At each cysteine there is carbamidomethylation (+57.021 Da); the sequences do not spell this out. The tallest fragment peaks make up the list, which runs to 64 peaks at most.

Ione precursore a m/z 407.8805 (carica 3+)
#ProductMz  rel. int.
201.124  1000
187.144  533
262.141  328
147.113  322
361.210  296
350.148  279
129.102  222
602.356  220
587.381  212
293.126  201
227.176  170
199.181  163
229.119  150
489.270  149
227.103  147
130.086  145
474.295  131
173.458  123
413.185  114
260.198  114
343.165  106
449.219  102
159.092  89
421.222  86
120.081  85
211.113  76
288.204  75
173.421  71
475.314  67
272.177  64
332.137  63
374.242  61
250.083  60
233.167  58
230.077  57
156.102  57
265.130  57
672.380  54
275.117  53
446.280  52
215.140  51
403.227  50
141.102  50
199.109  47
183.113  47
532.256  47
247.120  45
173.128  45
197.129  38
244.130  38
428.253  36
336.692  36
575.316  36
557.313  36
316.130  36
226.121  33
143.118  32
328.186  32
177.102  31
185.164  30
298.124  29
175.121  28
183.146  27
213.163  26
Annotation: 129.102 -> y1-H2O, 130.086 -> y1-NH3, 147.113 -> y1, 159.092 -> W immonium, 260.198 -> y2, 265.130 -> a2, 275.117 -> b2-H2O, 293.126 -> b2, 332.137 -> b3-H2O, 336.692 -> y5 2+, 350.148 -> b3, 413.185 -> internal PEW, 421.222 -> a4, 446.280 -> y3, 449.219 -> b4, 532.256 -> b5-H2O, 557.313 -> y4-H2O, 575.316 -> y4, 672.380 -> y5
ID: [+26.0157]-EHGVTPEWIK [very likely]
Monoisotopic mass: 1220.6190 Da
Intensity explained: 29%
From protein: Acetyl-CoA C-acetyltransferase (atoB, D5RE94)
Protein positions: 334-343
Observed mass: 1220.620 Da

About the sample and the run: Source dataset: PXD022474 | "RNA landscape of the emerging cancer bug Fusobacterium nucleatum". The material is from Fusobacterium nucleatum subsp. nucleatum ATCC 23726. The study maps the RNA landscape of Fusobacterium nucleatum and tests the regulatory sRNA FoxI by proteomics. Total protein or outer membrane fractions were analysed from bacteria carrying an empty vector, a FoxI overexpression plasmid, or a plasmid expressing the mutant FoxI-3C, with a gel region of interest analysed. The sample: strain: ATCC 23726. Peptides were generated by digestion with trypsin. The spectra come from Orbitrap Fusion, and fragmentation was by HCD.